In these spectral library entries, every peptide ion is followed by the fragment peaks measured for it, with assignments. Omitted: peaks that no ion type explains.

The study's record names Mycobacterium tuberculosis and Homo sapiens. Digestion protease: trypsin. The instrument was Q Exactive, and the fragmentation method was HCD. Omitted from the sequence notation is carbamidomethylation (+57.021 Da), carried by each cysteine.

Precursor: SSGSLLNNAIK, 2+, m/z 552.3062
  Peak: 117.07 / 7 <internal-SG-CO>
  Peak: 129.10 / 19 <y1-H2O>
  Peak: 130.09 / 21 <y1-NH3>
  Peak: 145.06 / 15 <internal-SG>
  Peak: 147.08 / 94 <a2>
  Peak: 147.11 / 38 <y1>
  Peak: 157.06 / 43 <b2-H2O>
  Peak: 173.13 / 19 <internal-SL-CO>
  Peak: 175.07 / 63 <b2>
  Peak: 183.11 / 4 <internal-SL-H2O>
  Peak: 186.09 / 9 <internal-NA>
  Peak: 201.12 / 9 <internal-SL>
  Peak: 214.08 / 45 <b3-H2O>
  Peak: 228.13 / 11 <internal-LN>
  Peak: 229.09 / 17 <internal-NN>
  Peak: 232.09 / 17 <b3>
  Peak: 240.13 / 17 <internal-GSL-H2O>
  Peak: 258.14 / 10 <internal-GSL>
  Peak: 260.20 / 24 <y2>
  Peak: 291.13 / 6 <a4>
  Peak: 299.17 / 10 <internal-NAI>
  Peak: 300.13 / 32 <internal-NNA>
  Peak: 301.11 / 30 <b4-H2O>
  Peak: 319.12 / 10 <b4>
  Peak: 331.23 / 18 <y3>
  Peak: 342.18 / 9 <internal-LNN>
  Peak: 413.21 / 35 <internal-LNNA>
  Peak: 414.20 / 9 <b5-H2O>
  Peak: 428.25 / 4 <y4-NH3>
  Peak: 445.28 / 21 <y4>
  Peak: 456.27 / 4 <y9-H2O²⁺>
  Peak: 542.29 / 15 <y5-NH3>
  Peak: 559.32 / 75 <y5>
  Peak: 655.37 / 9 <y6-NH3>
  Peak: 672.40 / 100 <y6>
  Peak: 785.49 / 41 <y7>
  Peak: 872.52 / 21 <y8>
  Peak: 912.52 / 4 <y9-NH3>
  Peak: 929.54 / 62 <y9>
Confidence: confident